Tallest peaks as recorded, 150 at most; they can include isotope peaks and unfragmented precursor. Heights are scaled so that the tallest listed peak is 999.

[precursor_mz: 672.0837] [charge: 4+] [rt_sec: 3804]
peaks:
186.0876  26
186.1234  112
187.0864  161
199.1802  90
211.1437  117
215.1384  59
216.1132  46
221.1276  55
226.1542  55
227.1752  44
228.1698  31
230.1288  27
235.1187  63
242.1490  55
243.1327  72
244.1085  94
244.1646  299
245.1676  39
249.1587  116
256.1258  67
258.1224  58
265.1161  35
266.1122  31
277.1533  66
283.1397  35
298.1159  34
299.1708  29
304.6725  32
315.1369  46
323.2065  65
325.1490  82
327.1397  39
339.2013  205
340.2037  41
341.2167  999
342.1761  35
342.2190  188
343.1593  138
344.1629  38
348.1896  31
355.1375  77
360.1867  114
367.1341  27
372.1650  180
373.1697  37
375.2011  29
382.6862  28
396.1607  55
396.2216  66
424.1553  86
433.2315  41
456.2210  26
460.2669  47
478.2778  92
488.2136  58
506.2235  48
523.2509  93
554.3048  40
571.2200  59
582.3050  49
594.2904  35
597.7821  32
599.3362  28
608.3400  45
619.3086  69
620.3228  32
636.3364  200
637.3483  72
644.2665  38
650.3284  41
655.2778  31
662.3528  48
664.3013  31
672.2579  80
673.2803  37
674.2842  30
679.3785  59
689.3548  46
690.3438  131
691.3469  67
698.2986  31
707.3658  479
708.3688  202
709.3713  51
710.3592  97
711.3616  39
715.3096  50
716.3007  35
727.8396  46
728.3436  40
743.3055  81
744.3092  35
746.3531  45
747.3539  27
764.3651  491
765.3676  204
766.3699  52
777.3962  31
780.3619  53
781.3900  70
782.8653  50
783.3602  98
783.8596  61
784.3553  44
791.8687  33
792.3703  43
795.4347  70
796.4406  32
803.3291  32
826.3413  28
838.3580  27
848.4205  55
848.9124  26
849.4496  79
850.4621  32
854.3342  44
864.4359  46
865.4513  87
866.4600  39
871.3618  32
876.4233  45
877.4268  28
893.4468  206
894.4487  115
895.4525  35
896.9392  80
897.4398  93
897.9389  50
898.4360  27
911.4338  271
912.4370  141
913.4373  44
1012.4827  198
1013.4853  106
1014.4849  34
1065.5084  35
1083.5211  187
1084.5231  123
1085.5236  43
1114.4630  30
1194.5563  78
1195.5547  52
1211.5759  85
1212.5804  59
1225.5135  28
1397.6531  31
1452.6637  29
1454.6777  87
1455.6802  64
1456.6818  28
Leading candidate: [Carbamidomethyl]-SSKYIAWPLQGWQATFGGGDHPPK (prob. 45%) / SSK[Carbamidomethyl]YIAWPLQGWQATFGGGDHPPK (prob. 25%)
Measured neutral mass: 2684.306 Da
Assigned peaks (best match):
mz,ion
186.0876,QG internal
211.1437,PL internal
216.1132,GW-CO internal
226.1542,y2-H2O
230.1288,AW-CO internal
235.1187,HP internal
242.1490,LQ internal
244.1085,GW internal
244.1646,y2
245.1676,y2 M+1
249.1587,YI-CO internal
258.1224,AW internal
277.1533,YI internal
299.1708,LQG internal
323.2065,y3-H2O
339.2013,PLQ internal
340.2037,PLQ internal M+1
341.2167,y3
342.1761,b3-H2O
342.2190,y3 M+1
343.1593,b3-NH3
344.1629,b3-NH3 M+1
348.1896,YIA internal
360.1867,b3
367.1341,GGDH internal
372.1650,QGW internal
373.1697,QGW internal M+1
382.6862,y8(2+)
396.2216,PLQG internal
456.2210,y9(2+)
460.2669,y4-H2O
478.2778,y4
506.2235,b4-NH3
523.2509,b4
582.3050,PLQGW internal
597.7821,y12-NH3(2+)
608.3400,a5
619.3086,b5-NH3
636.3364,b5
650.3284,y6
679.3785,a6
689.3548,b6-H2O
690.3438,b6-NH3
691.3469,b6-NH3 M+1
707.3658,b6
708.3688,b6 M+1
709.3713,b6 M+2
710.3592,PLQGWQ internal
711.3616,PLQGWQ internal M+1
727.8396,y14(2+)
728.3436,y14(2+) M+1
746.3531,y8-H2O
747.3539,y8-H2O M+1
764.3651,y8
765.3676,y8 M+1
766.3699,y8 M+2
782.8653,y15-H2O(2+)
783.3602,y15-NH3(2+)
783.8596,y15-NH3(2+) M+1
784.3553,y15-NH3(2+) M+2
791.8687,y15(2+)
792.3703,y15(2+) M+1
848.4205,y16(2+)
865.4513,a7
866.4600,a7 M+1
876.4233,b7-NH3
877.4268,b7-NH3 M+1
893.4468,b7
894.4487,b7 M+1
895.4525,b7 M+2
896.9392,y17(2+)
897.4398,y17(2+) M+1
897.9389,y17(2+) M+2
898.4360,y17(2+) M+3
911.4338,y9
912.4370,y9 M+1
913.4373,y9 M+2
1012.4827,y10
1013.4853,y10 M+1
1014.4849,y10 M+2
1065.5084,y11-H2O
1083.5211,y11
1084.5231,y11 M+1
1085.5236,y11 M+2
1194.5563,y12-NH3
1195.5547,y12-NH3 M+1
1211.5759,y12
1212.5804,y12 M+1
1397.6531,y13
1454.6777,y14
1455.6802,y14 M+1
1456.6818,y14 M+2

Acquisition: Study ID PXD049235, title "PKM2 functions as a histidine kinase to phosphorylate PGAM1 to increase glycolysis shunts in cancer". The specimen is from Homo sapiens. Conditions of this sample: strain: A549; material: cells; extract: PGAM1 immunoprecipitate, in-gel digest. Proteins were subjected to digestion with trypsin. Fragment spectra were generated by HCD and measured on Q Exactive HF.